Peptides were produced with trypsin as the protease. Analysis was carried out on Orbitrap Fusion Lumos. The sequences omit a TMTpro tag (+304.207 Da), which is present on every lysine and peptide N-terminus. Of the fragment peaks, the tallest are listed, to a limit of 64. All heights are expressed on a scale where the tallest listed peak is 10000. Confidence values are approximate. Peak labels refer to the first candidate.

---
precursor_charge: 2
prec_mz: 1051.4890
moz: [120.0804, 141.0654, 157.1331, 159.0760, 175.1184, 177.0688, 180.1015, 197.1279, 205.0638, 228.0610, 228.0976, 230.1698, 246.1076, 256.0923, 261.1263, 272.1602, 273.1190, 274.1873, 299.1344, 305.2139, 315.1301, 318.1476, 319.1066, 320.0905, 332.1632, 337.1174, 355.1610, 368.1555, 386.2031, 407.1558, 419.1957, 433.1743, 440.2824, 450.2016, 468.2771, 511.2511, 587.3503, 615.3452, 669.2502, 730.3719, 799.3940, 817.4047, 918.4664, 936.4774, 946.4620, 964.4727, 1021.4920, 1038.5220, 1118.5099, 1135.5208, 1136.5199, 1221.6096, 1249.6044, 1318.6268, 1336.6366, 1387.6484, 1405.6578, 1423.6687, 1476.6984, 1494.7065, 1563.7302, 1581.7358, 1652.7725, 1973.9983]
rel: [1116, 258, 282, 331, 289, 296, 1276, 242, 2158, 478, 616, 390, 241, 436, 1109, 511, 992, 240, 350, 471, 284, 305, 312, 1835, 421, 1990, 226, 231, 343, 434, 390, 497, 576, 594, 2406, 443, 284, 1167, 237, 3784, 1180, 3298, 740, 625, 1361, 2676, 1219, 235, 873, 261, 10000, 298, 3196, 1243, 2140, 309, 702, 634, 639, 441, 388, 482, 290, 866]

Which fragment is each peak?
337.1174 is y3 +M(ox)GN, 450.2016 is y4 +I, 468.2771 is b1 +Y, 615.3452 is b2 +F, 730.3719 is b3 +D, 817.4047 is b4 +S, 964.4727 is b5 +F, 1021.4920 is b6 +G, 1136.5199 is b7 +D, 1249.6044 is b8 +L, 1336.6366 is b9 +S, 1423.6687 is b10 +S, 1494.7065 is b11 +A, 1581.7358 is b12 +S, 1652.7725 is b13 +A, 273.1190 is y3-64, 319.1066 is y3-18, 320.0905 is y3-17, 386.2031 is y4-64, 433.1743 is y4-17, 799.3940 is b4-18, 946.4620 is b5-18, 1118.5099 is b7-18, 1318.6268 is b9-18, 1405.6578 is b10-18, 1476.6984 is b11-18, 1563.7302 is b12-18, 440.2824 is a1, 587.3503 is a2, 936.4774 is a5, 1221.6096 is a8, 141.0654 is internal-SA-18, 159.0760 is internal-SA, 177.0688 is internal-M(ox)G-28, 205.0638 is internal-M(ox)G, 228.0976 is internal-SSA-18, 246.1076 is internal-SSA, 261.1263 is internal-IM(ox), 272.1602 is internal-SAI, 318.1476 is internal-IM(ox)G, 332.1632 is internal-AIM(ox), 407.1558 is internal-DSFG, 419.1957 is internal-SAIM(ox), 120.0804 is imm(F), 305.2139 is cleaved tag

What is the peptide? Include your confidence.
YFDSFGDLSSASAIM(ox)GN, 0.99

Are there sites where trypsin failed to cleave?
Missed cleavages: none.